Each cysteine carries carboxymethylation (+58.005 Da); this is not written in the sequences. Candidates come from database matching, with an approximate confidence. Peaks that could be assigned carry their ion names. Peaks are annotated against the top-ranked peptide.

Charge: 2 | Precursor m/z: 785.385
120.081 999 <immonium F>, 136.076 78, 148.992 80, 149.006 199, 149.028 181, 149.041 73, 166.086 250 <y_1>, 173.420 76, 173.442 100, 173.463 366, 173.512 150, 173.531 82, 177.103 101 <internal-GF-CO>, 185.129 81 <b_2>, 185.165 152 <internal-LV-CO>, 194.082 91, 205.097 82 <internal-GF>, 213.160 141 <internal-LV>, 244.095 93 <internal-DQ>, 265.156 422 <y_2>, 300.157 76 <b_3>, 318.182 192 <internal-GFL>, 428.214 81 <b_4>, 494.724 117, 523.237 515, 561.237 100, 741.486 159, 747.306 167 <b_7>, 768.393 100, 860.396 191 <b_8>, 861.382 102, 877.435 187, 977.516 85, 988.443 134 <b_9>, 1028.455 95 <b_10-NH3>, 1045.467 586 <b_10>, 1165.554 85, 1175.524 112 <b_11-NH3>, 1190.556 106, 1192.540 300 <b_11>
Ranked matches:
  LADQCTGLQGFLVF - 99%
PTMs: only the fixed ones
Chemical formula: C71H108N16O22S
Monoisotopic mass: 1568.7545 Da
Precursor neutral mass: 1568.755 Da
Termini: one end was not made by the enzyme
Stretches of unproven order: L1-A2, C5-G7

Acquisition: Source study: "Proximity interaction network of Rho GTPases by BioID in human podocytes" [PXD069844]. The sample derives from Homo sapiens. Sample details: material: immortalized podocytes, streptavidin pulldown; treatment: BioID bait Rac1; genotype: nucleotide-free mutant. Peptides were produced with trypsin as the protease. Source instrument: Orbitrap Fusion.